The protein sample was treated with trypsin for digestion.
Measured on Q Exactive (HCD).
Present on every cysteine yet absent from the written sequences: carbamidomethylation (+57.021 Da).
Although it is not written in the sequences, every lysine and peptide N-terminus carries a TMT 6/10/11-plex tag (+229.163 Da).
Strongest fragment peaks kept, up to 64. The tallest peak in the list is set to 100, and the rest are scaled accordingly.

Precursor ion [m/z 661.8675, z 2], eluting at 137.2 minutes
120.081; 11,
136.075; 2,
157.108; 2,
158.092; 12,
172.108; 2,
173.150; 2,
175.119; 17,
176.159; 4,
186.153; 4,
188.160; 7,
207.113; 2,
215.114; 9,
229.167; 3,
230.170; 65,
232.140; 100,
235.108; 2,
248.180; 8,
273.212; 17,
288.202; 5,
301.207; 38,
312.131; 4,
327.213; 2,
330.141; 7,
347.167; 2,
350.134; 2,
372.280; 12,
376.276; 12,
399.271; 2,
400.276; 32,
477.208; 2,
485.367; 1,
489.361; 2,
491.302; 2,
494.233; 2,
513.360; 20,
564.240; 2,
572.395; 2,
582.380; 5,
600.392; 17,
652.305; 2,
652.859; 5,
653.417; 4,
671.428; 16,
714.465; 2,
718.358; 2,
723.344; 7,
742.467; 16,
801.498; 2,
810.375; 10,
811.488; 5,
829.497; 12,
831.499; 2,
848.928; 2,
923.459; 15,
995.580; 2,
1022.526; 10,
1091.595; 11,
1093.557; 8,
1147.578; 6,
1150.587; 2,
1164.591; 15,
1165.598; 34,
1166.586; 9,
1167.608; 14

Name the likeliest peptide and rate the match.
AVVTAATMSSR (secure, 99%)

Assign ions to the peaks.
157.108 (y1-H2O), 158.092 (y1-NH3), 175.119 (y1), 230.170 (cleaved tag), 273.212 (a1), 301.207 (b1), 372.280 (a2), 400.276 (b2), 564.240 (y5-NH3), 572.395 (a4), 582.380 (b4-H2O), 600.392 (b4), 652.305 (y6), 652.859 (precursor-H2O++), 653.417 (b5-H2O), 671.428 (b5), 723.344 (y7), 742.467 (b6), 923.459 (y9), 1022.526 (y10)

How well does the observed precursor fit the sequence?
The calculated m/z is 661.8686, so the error is -1.7 ppm.

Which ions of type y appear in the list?
y1, y6, y7, y9 and y10.

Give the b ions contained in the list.
b1, b2, b4, b5 and b6.